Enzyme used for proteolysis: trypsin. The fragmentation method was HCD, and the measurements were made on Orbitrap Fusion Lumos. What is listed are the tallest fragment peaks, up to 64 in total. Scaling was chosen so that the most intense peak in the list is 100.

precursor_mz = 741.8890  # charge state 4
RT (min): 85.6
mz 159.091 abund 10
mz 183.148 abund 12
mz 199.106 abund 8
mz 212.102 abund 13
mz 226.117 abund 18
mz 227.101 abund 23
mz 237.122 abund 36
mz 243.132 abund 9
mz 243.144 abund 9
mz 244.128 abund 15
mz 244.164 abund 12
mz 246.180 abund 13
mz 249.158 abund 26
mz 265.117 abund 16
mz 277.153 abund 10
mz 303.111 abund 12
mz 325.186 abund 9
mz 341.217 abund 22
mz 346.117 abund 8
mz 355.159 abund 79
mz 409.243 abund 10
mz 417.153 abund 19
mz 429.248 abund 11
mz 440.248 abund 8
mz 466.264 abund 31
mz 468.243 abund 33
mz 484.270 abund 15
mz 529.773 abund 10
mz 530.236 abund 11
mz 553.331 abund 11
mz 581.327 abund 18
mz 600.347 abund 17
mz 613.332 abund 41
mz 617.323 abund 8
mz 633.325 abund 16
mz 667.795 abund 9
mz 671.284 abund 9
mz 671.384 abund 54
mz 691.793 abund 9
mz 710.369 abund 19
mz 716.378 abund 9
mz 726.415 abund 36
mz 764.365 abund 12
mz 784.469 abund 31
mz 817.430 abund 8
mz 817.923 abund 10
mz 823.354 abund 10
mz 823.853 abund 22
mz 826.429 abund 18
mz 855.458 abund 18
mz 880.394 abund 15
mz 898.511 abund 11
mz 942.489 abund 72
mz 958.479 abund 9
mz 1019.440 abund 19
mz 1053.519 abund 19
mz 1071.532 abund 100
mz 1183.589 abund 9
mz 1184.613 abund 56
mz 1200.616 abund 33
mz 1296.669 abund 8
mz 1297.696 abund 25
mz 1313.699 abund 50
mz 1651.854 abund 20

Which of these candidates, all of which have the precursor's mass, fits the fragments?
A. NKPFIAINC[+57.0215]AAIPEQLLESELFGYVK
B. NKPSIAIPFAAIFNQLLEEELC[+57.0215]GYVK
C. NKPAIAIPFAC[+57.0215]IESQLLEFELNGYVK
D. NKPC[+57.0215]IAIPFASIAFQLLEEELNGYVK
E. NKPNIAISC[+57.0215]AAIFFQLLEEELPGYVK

Answer: A
Matches among the b and y ions: 20 for A, 4 for B, 4 for C, 4 for D and 4 for E.

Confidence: 0.99
Fragment assignments: 246.180 y2, 409.243 y3, 466.264 y4, 613.332 y5, 726.415 y6, 855.458 y7, 942.489 y8, 1071.532 y9, 1184.613 y10, 1297.696 y11, 1651.854 y14, 826.429 y14 2+, 243.144 b2, 600.347 b5, 671.384 b6, 784.469 b7, 898.511 b8, 529.773 b9 2+, 1200.616 b11, 1313.699 b12, 1053.519 y9-H2O, 817.430 y14-H2O 2+, 817.923 y14-NH3 2+, 226.117 b2-NH3, 1183.589 b11-NH3, 1296.669 b12-NH3, 199.106 internal PE-CO, 227.101 internal PE, 243.132 internal LE, 303.111 internal C[+57.0215]AA, 346.117 internal NC[+57.0215]A, 355.159 internal PEQ, 417.153 internal NC[+57.0215]AA, 429.248 internal PFIA, 468.243 internal IPEQ, 581.327 internal PEQLL, 710.369 internal PEQLLE